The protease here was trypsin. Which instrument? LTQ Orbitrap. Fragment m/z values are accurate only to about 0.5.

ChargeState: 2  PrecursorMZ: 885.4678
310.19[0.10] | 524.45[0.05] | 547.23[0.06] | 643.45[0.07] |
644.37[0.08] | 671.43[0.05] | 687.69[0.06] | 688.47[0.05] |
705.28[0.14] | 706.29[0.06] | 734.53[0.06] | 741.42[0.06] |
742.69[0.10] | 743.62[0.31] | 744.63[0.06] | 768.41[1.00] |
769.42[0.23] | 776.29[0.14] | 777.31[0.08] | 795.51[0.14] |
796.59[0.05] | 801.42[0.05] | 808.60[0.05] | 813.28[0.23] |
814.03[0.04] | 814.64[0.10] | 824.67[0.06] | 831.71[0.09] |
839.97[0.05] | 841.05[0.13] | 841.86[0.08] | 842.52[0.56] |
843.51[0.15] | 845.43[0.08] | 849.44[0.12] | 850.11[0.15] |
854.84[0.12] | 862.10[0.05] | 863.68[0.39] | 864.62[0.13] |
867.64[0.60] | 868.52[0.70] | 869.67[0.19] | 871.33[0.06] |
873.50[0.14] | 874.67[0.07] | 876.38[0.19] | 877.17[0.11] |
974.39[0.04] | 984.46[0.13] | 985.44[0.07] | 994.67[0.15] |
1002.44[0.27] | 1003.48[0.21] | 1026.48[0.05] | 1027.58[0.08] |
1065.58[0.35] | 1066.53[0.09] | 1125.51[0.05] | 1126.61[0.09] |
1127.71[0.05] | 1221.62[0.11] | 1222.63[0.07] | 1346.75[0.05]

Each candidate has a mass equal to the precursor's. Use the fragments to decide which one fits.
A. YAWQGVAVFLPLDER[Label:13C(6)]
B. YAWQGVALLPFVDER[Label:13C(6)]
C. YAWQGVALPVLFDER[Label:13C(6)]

Answer: B
b and y ions matched: 7 for A, 10 for B and 7 for C.

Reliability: 99%
Ion assignments: {"310.19": "y2", "671.43": "y5", "705.28": "b6", "706.29": "b6 13C", "768.41": "y6", "769.42": "y6 13C", "776.29": "b7", "777.31": "b7 13C", "871.33": "b8-H2O", "876.38": "precursor-H2O^2", "984.46": "b9-H2O", "994.67": "y8", "1002.44": "b9", "1003.48": "b9 13C", "1065.58": "y9", "1066.53": "y9 13C", "1221.62": "y11", "1222.63": "y11 13C"}